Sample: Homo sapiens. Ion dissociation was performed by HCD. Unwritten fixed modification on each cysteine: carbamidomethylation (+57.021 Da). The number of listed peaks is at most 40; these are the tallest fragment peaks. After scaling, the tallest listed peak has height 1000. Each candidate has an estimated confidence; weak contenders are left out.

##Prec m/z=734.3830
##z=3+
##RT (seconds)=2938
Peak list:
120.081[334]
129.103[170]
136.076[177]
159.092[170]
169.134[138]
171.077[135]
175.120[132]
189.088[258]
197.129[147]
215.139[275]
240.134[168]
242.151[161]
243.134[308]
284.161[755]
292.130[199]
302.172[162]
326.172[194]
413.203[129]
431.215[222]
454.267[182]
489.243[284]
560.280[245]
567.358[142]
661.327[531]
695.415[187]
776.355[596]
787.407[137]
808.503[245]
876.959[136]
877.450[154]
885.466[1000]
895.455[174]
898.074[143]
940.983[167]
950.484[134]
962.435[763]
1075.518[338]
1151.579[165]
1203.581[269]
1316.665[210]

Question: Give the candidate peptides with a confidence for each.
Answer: ELDGKTIKLQIWDTAGQER
Confidence: very likely, 90%

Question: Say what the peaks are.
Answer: 962.44 = y8, 776.36 = y7, 661.33 = y6, 1075.52 = y9, 243.13 = b2, 489.24 = y4, 215.14 = a2, 1203.58 = y10, 560.28 = y5, 1316.67 = y11, 159.09 = W immonium, 242.15 = internal LQ, 876.96 = b16-NH3^2, 175.12 = y1

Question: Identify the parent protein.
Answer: Ras-related protein Rab-1A (RAB1A, P62820), residues 54 to 72 (not unique: other genes encoding it, 2).

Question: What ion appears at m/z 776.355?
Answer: The m/z 776.355 peak is y7, meaning the last 7 residues (DTAGQER), charge 1+.

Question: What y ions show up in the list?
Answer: y1, y4, y5, y6, y7, y8, y9, y10 and y11.